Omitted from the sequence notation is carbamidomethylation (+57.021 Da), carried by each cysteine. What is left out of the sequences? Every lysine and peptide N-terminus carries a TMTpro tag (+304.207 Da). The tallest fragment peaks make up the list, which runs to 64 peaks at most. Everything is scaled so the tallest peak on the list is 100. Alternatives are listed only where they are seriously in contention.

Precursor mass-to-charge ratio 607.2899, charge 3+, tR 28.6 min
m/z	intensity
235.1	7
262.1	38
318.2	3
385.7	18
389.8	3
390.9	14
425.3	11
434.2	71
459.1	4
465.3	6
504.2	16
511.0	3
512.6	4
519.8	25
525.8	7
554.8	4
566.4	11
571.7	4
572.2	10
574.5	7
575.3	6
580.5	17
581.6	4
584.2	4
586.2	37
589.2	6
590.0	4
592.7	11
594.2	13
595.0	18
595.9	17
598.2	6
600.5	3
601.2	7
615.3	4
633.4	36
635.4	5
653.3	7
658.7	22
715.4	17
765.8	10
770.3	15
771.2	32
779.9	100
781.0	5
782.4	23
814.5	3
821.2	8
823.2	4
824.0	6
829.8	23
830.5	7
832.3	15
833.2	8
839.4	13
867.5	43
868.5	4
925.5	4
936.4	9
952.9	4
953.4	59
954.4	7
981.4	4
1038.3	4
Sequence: CTSEGNPHELESR
Conf.: confident
Also possible: none close
Modifications: only the fixed ones
Elemental formula: C67[13C]7H119N21[15N]2O28S
Calculated mass: 1818.8491 Da
Mass error: -0.7 ppm
Matched intensity: 64%
Backbone bonds with an ion: 11 of 12
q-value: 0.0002
Protein: Striatin-4 (Strn4, P58404)
Species: Mus musculus
Measured neutral mass: 1818.848 Da
Matched peaks: 262.1: y2 | 504.2: y4 | 633.4: y5 | 770.3: y6 | 385.7: y6++ | 867.5: y7 | 434.2: y7++ | 981.4: y8 | 519.8: y9++ | 584.2: y10++ | 465.3: b1 | 566.4: b2 | 653.3: b3 | 782.4: b4 | 839.4: b5 | 953.4: b6 | 525.8: b7++ | 594.2: b8++ | 658.7: b9++ | 715.4: b10++ | 779.9: b11++ | 615.3: y5-H2O | 425.3: y7-H2O++ | 635.4: b3-H2O | 936.4: b6-NH3 | 868.5: y7 13C | 954.4: b6 13C

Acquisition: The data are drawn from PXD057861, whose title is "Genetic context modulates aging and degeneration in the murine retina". Origin (species): Mus musculus. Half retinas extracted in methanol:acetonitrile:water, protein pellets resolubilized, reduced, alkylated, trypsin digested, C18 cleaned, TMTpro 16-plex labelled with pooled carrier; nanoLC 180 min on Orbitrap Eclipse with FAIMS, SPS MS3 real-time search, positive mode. Sample conditions: material: retina; mixed conditions: nine mouse strains at 4, 12 and 18 months, both sexes, plus pooled carrier channel. The peptides result from digestion with trypsin. Spectra from Orbitrap Eclipse, fragmentation method CID. Fragments were measured at unit resolution, so match them within 0.5 m/z.